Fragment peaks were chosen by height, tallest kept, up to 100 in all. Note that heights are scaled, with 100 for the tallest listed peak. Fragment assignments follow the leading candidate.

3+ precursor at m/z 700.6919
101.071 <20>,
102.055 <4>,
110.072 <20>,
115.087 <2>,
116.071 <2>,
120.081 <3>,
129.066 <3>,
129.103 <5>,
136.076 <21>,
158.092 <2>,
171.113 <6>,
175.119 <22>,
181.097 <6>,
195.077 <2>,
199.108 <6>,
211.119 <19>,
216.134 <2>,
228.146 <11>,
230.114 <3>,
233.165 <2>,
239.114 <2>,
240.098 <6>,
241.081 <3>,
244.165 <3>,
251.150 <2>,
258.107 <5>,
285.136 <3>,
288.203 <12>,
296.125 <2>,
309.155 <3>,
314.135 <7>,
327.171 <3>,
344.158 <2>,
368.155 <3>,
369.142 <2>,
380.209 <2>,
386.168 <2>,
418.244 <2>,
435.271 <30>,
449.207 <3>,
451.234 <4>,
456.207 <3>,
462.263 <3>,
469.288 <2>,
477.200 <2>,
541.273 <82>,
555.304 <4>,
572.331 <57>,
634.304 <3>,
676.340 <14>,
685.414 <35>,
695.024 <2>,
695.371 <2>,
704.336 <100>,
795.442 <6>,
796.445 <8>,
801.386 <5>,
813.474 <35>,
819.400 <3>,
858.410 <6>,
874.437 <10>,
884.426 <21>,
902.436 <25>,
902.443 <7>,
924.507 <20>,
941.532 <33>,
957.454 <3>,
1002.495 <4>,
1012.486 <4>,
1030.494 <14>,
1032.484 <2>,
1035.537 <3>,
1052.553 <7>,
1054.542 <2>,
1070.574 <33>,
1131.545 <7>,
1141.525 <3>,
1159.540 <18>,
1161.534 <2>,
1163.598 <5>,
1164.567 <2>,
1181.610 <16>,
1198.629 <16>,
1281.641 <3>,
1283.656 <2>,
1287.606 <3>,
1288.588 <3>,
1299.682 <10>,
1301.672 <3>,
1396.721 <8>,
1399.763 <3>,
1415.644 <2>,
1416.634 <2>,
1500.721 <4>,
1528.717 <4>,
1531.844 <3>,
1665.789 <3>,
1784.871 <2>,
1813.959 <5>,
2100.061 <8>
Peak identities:
* 175.12 = y1 +R
* 288.20 = y2 +I
* 435.27 = y3 +F
* 572.33 = y4 +H
* 685.41 = y5 +L
* 813.47 = y6 +Q
* 941.53 = y7 +Q
* 1070.57 = y8 +E
* 1198.63 = y9 +Q
* 1299.68 = y10 +T
* 1396.72 = y11 +P
* 228.15 = b2 +AR
* 541.27 = b5 +PTD
* 704.34 = b6 +Y
* 801.39 = b7 +P
* 902.44 = b8 +T
* 1030.49 = b9 +Q
* 1159.54 = b10 +E
* 1287.61 = b11 +Q
* 1415.64 = b12 +Q
* 1665.79 = b14 +LH
* 158.09 = y1-NH3
* 418.24 = y3-NH3
* 555.30 = y4-NH3
* 796.45 = y6-NH3
* 924.51 = y7-NH3
* 1181.61 = y9-NH3
* 211.12 = b2-NH3
* 344.16 = b6-NH3++
* 884.43 = b8-H2O
* 1012.49 = b9-H2O
* 1141.53 = b10-H2O
* 676.34 = a6
* 874.44 = a8
* 1002.50 = a9
* 1131.55 = a10
* 2100.06 = prec
* 171.11 = internal PT-CO
* 181.10 = internal PT-H2O
* 199.11 = internal PT
* 230.11 = internal TQ
* 240.10 = internal QE-H2O
* 251.15 = internal LH
* 258.11 = internal QE
* 285.14 = internal HF
* 296.13 = internal PTD-H2O
* 314.14 = internal PTD
* 368.16 = internal QEQ-H2O
* 386.17 = internal QEQ
* 456.21 = internal PTQE
* 477.20 = internal PTDY
* 101.07 = imm(Q)
* 102.06 = imm(E)
* 110.07 = imm(H)
* 120.08 = imm(F)
* 136.08 = imm(Y)
Best hit: ARPTDYPTQEQQLHFIR
Certainty: 99%
PTMs: none
Explained intensity: 86%
Bond coverage: 13 of 16
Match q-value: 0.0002
From protein: Choline/ethanolamine kinase (CHKB, Q9Y259)
Protein's organism: Homo sapiens
Order taken from the database: A1-R2, P3-D5

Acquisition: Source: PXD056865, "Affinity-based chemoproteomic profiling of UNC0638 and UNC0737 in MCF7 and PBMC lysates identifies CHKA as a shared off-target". Material from Homo sapiens was analysed. Sample details: strain: MCF7; material: whole cell lysate; extract: affinity pull-down on immobilised UNC0965 (biotinylated UNC0638). Proteins were cut into peptides with trypsin. What were the spectra measured on? Q Exactive. Note that fragments of known charge are reported as if singly charged.